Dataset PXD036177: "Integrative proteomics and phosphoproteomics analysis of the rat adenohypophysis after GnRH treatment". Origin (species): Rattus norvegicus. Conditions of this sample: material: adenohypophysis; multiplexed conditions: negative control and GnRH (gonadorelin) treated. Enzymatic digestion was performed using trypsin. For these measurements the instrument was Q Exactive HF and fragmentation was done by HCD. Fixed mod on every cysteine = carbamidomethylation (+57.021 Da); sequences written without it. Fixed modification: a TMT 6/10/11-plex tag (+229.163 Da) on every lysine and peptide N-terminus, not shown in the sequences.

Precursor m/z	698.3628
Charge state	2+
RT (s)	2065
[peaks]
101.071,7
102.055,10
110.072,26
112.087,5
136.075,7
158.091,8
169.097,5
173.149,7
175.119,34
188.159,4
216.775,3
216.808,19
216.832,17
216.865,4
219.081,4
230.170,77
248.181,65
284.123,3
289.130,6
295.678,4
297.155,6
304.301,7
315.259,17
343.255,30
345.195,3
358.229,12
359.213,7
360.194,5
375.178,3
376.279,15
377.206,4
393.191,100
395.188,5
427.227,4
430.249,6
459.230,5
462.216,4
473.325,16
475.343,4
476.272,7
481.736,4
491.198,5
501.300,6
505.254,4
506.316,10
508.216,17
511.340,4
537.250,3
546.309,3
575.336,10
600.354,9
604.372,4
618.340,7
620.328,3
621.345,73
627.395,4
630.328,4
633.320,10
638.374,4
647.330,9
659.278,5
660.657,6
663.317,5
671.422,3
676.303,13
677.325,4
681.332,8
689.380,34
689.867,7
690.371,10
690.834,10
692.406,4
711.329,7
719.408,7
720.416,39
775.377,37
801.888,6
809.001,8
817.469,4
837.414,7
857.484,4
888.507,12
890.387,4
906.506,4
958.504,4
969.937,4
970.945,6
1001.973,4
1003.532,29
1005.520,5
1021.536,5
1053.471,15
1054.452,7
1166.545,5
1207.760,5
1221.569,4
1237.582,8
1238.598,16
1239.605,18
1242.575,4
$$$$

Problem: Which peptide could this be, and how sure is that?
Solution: LYDVPAN[Deamidated]SMR, secure, 99%

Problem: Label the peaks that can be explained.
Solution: y1 = 175.119; y3 = 393.191; y4 = 508.216; y6 = 676.303; y7 = 775.377; y8 = 890.387; y9 = 1053.471; b1 = 343.255; b2 = 506.316; b3 = 621.345; b4 = 720.416; b5 = 817.469; b6 = 888.507; b7 = 1003.532; y1-NH3 = 158.091; y2-NH3 = 289.130; y3-H2O = 375.178; y4-NH3 = 491.198; y6-NH3 = 659.278; a1 = 315.259; internal PA = 169.097; internal SM = 219.081; internal PAN[Deamidated] = 284.123; imm R-NH3 = 112.087; imm Y = 136.075; cleaved tag = 230.170

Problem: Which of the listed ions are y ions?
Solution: y1, y3, y4, y6, y7, y8 and y9.

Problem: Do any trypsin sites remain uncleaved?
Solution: No missed sites.

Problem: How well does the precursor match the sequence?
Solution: The m/z calculates to 698.3606, so the error is +3.1 ppm.

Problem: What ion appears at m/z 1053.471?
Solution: The m/z 1053.471 peak is y9, meaning the last 9 residues (YDVPANSMR), charge 1+.